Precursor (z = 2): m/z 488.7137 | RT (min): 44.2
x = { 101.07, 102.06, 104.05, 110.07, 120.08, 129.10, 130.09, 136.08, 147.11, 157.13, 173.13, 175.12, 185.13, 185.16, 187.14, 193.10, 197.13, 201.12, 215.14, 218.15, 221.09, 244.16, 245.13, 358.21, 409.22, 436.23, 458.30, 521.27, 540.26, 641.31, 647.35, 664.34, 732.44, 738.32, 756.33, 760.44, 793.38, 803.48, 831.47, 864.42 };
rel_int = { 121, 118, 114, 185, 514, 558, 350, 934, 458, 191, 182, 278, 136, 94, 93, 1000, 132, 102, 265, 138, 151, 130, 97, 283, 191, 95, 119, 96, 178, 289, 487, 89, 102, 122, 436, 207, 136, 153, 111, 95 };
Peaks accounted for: 175.12 y(1)+, 409.22 y(3)+, 540.26 y(4)+, 641.31 y(5)+, 756.33 y(6)+, 221.09 b(2)+, 245.13 y(2)-NH3+, 738.32 y(6)-H2O+, 193.10 a(2)+, 104.05 imm(M), 120.08 imm(F), 136.08 imm(Y)
Call: GYDTMFSR - 99%
Modified residues: none | Molecular formula: C42H61N11O14S | Mass error: +0.8 ppm | Explained intensity: 45% | Backbone bonds with an ion: 5 of 7 | Source protein: RNA-binding protein lark (lark, Q94901) | Location: 291-298 | Observed mass: 975.413 Da | Order not shown by the fragments: G1-Y2, F6-S7

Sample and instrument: Taxonomy: Drosophila melanogaster. Digestion: trypsin. Fragmentation was carried out by HCD, with Q Exactive as the instrument.